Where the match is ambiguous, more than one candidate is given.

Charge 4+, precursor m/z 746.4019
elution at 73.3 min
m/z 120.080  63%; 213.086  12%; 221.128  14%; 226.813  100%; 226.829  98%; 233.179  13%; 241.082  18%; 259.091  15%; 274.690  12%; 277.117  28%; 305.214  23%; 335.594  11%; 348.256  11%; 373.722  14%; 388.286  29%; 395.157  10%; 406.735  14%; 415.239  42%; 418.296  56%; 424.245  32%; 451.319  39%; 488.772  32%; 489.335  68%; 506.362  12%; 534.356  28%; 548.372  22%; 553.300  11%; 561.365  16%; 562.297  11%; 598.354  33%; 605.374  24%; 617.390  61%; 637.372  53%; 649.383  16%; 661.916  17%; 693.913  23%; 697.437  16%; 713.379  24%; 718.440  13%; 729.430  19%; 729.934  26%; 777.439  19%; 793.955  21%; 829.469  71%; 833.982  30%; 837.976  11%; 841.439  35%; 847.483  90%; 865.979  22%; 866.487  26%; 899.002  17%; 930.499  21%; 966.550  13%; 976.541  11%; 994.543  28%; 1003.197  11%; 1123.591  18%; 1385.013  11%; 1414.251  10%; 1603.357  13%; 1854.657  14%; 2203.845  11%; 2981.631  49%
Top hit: [TMTpro]-IAQETFEEGSEALK[TMTpro]QDM[Oxidation]K[TMTpro], probability 0.99
Elemental formula: C111[13C]21H215N25[15N]6O43S
Theoretical neutral mass: 2981.5837 Da
Precursor error: -1.8 ppm
Explained intensity: 62%
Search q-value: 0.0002
Protein match: Malonyl CoA-acyl carrier protein transacylase (fabD, Q6MLJ6)
Position in protein: 26-43
Observed mass: 2981.578 Da
Order not fixed by the main ion series: E4-T5, G9-S10
Assignments:
847.483  b5
829.469  b5-H2O
489.335  b2
120.080  immonium F
617.390  b3
418.296  b1
637.372  y5++
451.319  y1
841.439  y4
598.354  y2
833.982  y10-CH4SO++
994.543  b6
534.356  y2-CH4SO
277.117  internal FE
866.487  y10++ iso1
729.934  y7++ iso1
605.374  y5-CH4SO++
713.379  y3
305.214  tag ion
693.913  y6++
865.979  y10++
793.955  y8++
930.499  y11++
777.439  y4-CH4SO
729.430  y7++
1123.591  b7
241.082  internal EE-H2O
661.916  y6-CH4SO++
649.383  y3-CH4SO
561.365  internal K[TMTpro]Q
697.437  y7-CH4SO++
259.091  internal EE
966.550  a6
976.541  b6-H2O

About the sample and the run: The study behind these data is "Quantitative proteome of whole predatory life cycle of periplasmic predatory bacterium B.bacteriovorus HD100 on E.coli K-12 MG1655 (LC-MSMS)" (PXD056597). The sample was sourced from Bdellovibrio bacteriovorus HD100. Conditions of this sample: strain: HD100 and K-12 MG1655; material: cell pellet; genotype: wild type; medium: Ca/HEPES buffer. Protein cleavage by trypsin. Instrument for these spectra: Orbitrap Fusion Lumos.